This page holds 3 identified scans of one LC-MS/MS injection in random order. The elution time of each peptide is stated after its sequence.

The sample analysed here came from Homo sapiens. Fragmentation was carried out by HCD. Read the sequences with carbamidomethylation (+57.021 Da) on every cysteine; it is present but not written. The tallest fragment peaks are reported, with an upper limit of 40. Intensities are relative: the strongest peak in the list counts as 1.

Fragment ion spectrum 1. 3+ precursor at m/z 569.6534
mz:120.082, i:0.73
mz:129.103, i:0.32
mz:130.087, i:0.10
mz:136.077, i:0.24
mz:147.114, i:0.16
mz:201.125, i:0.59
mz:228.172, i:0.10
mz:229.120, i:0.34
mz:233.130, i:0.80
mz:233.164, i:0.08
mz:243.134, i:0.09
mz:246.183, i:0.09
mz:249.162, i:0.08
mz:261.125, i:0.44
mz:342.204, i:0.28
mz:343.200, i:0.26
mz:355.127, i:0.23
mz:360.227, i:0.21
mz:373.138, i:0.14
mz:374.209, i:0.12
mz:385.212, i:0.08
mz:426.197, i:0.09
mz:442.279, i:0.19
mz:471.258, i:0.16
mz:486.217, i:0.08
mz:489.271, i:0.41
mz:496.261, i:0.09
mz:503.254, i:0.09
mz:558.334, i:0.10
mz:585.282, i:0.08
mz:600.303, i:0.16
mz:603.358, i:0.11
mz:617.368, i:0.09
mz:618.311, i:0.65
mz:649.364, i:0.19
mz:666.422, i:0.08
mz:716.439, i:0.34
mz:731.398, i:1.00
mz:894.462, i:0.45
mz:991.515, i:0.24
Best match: VKDILFPYIEENVK
P(correct): 99%
Runners-up: none in contention
Interpreted peaks:
731.398,y6
233.130,int PY-CO
120.082,immonium F
618.311,y5
201.125,int DI-CO
894.462,y7
261.125,int PY
489.271,y4
716.439,b6
229.120,int DI
129.103,y1-H2O
342.204,int DIL
343.200,b3
991.515,y8
136.077,immonium Y
355.127,int EEN-H2O
360.227,y3
600.303,y5-H2O
471.258,y4-H2O
147.114,y1
373.138,int EEN
374.209,int PYI
130.087,y1-NH3
228.172,b2
243.134,int IE
503.254,int PYIE
496.261,y8 2+
246.183,y2
Elution time: 62.3 minutes

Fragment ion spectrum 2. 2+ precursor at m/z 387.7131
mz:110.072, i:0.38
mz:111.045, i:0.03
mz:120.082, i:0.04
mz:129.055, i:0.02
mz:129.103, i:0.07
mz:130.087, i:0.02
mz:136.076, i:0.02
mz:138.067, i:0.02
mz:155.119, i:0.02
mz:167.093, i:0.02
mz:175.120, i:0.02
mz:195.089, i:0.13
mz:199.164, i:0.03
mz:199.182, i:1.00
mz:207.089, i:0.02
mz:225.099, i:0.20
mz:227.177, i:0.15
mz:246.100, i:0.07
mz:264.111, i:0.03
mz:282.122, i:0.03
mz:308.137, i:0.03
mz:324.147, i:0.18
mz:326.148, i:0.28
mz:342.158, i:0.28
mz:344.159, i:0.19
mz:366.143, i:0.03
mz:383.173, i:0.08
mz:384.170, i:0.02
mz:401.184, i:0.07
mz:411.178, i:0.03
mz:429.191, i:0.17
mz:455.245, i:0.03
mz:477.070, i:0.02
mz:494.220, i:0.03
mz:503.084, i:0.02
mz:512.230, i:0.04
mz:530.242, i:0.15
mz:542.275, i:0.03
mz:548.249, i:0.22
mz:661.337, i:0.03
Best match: LLFGHST
P(correct): 95%
Runners-up: none in contention
Interpreted peaks:
199.182,a2
110.072,immonium H
326.148,y3-H2O
342.158,int FGH
548.249,y5
225.099,int HS
344.159,y3
429.191,int FGHS
530.242,y5-H2O
227.177,b2
195.089,int GH
383.173,y4-H2O
401.184,y4
120.082,immonium F
264.111,int GHS-H2O
661.337,y6
282.122,int GHS
455.245,int LFGH
207.089,int HS-H2O
167.093,int GH-CO
Elution time: 36.1 minutes

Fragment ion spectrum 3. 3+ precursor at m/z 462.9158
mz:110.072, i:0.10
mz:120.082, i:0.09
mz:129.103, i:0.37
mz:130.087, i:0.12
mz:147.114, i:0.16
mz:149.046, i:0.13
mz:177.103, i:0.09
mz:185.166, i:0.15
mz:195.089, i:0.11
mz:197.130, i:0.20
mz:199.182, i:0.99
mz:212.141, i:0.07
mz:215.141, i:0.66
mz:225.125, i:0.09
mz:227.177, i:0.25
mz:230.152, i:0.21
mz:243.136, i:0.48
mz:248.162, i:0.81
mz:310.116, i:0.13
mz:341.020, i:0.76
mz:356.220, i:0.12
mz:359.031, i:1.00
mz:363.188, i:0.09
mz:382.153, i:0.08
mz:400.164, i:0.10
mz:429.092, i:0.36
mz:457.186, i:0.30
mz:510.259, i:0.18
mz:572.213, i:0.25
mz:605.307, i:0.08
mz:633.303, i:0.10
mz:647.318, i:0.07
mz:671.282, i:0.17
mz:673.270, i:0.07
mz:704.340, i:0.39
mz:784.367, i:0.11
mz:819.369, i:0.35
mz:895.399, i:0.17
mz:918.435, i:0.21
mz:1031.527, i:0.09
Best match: ILELVDGHFDTK
P(correct): 99%
Runners-up: none in contention
Interpreted peaks:
199.182,a2
248.162,y2
215.141,int LE-CO
243.136,int LE
704.340,y6
129.103,y1-H2O
819.369,y7
457.186,int DGHF
227.177,b2
230.152,y2-H2O
918.435,y8
510.259,y4
147.114,y1
310.116,int DGH
356.220,b3
130.087,y1-NH3
195.089,int GH
400.164,int HFD
110.072,immonium H
1031.527,y9
120.082,immonium F
363.188,y3
225.125,int LE-H2O
647.318,y5
Elution time: 47.9 minutes